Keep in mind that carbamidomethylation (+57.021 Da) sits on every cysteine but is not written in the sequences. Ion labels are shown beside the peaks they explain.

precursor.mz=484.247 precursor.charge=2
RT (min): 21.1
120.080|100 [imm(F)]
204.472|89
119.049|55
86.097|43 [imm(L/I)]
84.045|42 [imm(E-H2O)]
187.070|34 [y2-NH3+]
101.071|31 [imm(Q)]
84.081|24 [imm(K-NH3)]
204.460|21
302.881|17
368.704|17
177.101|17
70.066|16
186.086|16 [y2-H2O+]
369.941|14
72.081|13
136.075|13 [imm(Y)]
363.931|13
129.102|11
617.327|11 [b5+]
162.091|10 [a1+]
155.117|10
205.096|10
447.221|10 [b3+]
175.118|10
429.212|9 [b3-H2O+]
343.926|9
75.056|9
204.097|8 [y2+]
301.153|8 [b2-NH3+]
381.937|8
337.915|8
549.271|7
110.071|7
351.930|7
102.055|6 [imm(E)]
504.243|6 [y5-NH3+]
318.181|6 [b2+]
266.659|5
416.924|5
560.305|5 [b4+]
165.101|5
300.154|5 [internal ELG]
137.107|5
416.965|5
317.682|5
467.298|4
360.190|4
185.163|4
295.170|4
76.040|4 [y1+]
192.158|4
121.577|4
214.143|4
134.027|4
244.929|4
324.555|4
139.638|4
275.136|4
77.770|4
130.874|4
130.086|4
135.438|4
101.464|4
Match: [Delta:H(2)C(2)]-YKELGFQG - medium

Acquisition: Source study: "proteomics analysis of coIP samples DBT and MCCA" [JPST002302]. organism=Mus musculus. The sample: genotype: wild type; treatment: anti-MCCA antibody pull-down. Proteins were proteolysed with trypsin. The instrument in this experiment was Q Exactive; ions were fragmented by HCD.